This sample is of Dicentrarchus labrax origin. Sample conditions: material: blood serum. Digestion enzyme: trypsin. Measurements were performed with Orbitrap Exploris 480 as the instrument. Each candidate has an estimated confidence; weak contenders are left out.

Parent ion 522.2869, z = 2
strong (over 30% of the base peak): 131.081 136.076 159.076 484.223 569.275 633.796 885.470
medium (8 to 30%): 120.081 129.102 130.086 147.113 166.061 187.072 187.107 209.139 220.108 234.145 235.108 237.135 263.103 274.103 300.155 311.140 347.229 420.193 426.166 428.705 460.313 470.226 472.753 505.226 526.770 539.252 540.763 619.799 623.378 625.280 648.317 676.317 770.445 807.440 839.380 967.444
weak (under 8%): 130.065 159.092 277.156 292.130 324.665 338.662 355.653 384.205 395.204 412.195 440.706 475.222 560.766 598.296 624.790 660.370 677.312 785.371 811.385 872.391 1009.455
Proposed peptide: VHFVDWIK
Match probability: 80%
Precursor neutral mass: 1042.559 Da
Identified fragments:
- b2, 237.135
- y1, 147.113
- y6, 807.440
- y7++, 472.753
- y1-H2O, 129.102
- imm F, 120.081
- a2, 209.139
- y1-NH3, 130.086
- b3, 384.205
- imm W, 159.092
- y5, 660.370
- b5, 598.296